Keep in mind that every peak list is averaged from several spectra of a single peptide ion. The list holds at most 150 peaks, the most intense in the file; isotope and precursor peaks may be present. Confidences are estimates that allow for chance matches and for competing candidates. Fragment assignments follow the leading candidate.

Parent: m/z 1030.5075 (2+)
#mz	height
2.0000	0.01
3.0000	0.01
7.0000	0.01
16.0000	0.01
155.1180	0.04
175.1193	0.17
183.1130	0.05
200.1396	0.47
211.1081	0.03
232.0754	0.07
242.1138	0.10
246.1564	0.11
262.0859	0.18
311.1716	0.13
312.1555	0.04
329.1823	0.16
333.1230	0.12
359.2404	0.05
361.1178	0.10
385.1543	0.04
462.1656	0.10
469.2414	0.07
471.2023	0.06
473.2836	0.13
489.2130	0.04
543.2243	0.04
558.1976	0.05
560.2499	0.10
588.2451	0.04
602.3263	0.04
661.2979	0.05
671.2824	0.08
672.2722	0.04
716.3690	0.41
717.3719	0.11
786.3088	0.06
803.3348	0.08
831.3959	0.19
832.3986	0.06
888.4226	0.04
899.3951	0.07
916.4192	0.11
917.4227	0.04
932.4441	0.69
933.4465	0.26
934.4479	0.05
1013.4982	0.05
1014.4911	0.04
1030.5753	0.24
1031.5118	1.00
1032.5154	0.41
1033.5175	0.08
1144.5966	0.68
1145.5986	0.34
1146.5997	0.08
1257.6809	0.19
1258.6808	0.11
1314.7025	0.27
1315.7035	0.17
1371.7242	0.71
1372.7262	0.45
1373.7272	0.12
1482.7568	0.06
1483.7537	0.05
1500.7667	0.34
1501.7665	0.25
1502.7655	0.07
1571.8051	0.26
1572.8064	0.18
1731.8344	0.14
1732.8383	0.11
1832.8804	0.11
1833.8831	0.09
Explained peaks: 175.1193 (y1 +R); 246.1564 (y2 +A); 359.2404 (y3 +L); 473.2836 (y4 +N); 602.3263 (y5 +E); 716.3690 (y6 +N); 831.3959 (y7 +D); 932.4441 (y8 +T); 1144.5966 (y10 +IV); 1257.6809 (y11 +L); 1314.7025 (y12 +G); 1371.7242 (y13 +G); 1500.7667 (y14 +E); 1571.8051 (y15 +A); 1731.8344 (y16 +C(cam)); 1832.8804 (y17 +T); 329.1823 (b3 +NIT); 489.2130 (b4 +C(cam)); 560.2499 (b5 +A); 803.3348 (b8 +EGG); 916.4192 (b9 +L); 1013.4982 (y9-H2O); 1482.7568 (y14-H2O); 211.1081 (b2-NH3); 311.1716 (b3-H2O); 312.1555 (b3-NH3); 471.2023 (b4-H2O); 543.2243 (b5-NH3); 671.2824 (b6-H2O); 672.2722 (b6-NH3); 786.3088 (b8-NH3); 899.3951 (b9-NH3); 200.1396 (a2); 888.4226 (a9); 232.0754 (internal C(cam)A); 262.0859 (internal TC(cam)); 333.1230 (internal TC(cam)A); 361.1178 (internal C(cam)AE); 462.1656 (internal TC(cam)AE); 717.3719 (y6 M+1); 832.3986 (y7 M+1); 917.4227 (b9 M+1); 933.4465 (y8 M+1); 934.4479 (y8 M+2); 1014.4911 (y9-H2O M+1); 1145.5986 (y10 M+1); 1146.5997 (y10 M+2); 1258.6808 (y11 M+1); 1315.7035 (y12 M+1); 1372.7262 (y13 M+1); 1373.7272 (y13 M+2); 1483.7537 (y14-H2O M+1); 1501.7665 (y14 M+1); 1502.7655 (y14 M+2); 1572.8064 (y15 M+1); 1732.8383 (y16 M+1); 1833.8831 (y17 M+1)
Peptide call: NITC(cam)AEGGLIVTDNENLAR - confident, 99%
Modified residues: carbamidomethylation on C4; Molecular formula: C84H142N26O32S; Share of listed intensity explained: 81%; Species: Escherichia coli; Order not shown by the fragments: N1-I2, I10-V11

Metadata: The sample under study is from Escherichia coli. Fragmentation mode: HCD.